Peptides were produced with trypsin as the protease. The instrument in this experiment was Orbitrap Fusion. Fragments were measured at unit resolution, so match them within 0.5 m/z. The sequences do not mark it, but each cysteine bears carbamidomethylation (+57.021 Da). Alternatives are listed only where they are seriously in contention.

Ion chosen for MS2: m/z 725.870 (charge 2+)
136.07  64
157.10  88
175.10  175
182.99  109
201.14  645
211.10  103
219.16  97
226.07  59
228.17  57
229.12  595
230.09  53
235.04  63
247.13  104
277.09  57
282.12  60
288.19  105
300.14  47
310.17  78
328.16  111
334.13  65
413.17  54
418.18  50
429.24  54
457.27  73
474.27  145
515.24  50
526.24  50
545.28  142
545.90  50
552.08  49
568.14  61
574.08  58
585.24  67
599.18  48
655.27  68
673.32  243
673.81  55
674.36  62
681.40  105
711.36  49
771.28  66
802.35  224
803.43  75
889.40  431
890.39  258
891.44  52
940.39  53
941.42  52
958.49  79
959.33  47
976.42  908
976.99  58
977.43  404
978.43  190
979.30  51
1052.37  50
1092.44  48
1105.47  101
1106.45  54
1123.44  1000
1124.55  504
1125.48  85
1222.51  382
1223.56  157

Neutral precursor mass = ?
Using (m/z − 1.00728) × 2, the mass is 1449.725 Da.

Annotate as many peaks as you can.
1123.44 → y9
976.42 → y8
201.14 → a2
229.12 → b2
1124.55 → y9 M+1
889.40 → y7
1222.51 → y10
890.39 → y7 M+1
673.32 → y5
802.35 → y6
175.10 → y1
1223.56 → y10 M+1
474.27 → y3
545.28 → y4
328.16 → b3
288.19 → y2
211.10 → b2-H2O
1105.47 → y9-H2O
157.10 → y1-H2O
958.49 → y8-H2O
310.17 → b3-H2O
803.43 → y6 M+1
655.27 → y5-H2O
300.14 → a3

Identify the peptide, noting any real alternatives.
EVVFSSEQAWLR
Conf.: 99%
Lower-ranked matches: -

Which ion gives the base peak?
The annotation at m/z 1123.44 is y9, which stands for the last 9 residues (FSSEQAWLR), charge 1+.